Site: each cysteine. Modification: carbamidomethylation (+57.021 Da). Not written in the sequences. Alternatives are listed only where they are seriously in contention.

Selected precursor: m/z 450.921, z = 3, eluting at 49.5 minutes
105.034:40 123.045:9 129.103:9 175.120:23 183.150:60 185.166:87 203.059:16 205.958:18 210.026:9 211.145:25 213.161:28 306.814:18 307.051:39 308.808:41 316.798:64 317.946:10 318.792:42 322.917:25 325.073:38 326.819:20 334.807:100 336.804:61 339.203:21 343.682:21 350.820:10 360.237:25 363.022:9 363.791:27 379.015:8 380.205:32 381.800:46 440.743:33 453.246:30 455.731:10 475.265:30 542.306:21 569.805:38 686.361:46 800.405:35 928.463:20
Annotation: 185.166 [a2], 686.361 [y6], 569.805 [y10(2+)], 800.405 [y7], 380.205 [y10(3+)], 453.246 [PLQN internal], 475.265 [y4], 213.161 [b2], 360.237 [y3], 175.120 [y1], 343.682 [y6(2+)], 339.203 [PLQ internal], 928.463 [y8]
Matches:
  VLPLQNPNN(deam)GKR (98%)
Molecular formula: C58H99N19O18; Calculated monoisotopic mass: 1349.7415 Da; Matched intensity: 35%; Residues whose order the peaks leave open: V1-L2, P3-L4, P7-N8, G10-K11

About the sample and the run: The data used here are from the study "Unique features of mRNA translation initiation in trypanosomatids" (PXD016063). The study covers Leishmania tarentolae and Trypanosoma cruzi strain CL Brener. The enzyme used for digestion was trypsin. MS instrument: Q Exactive.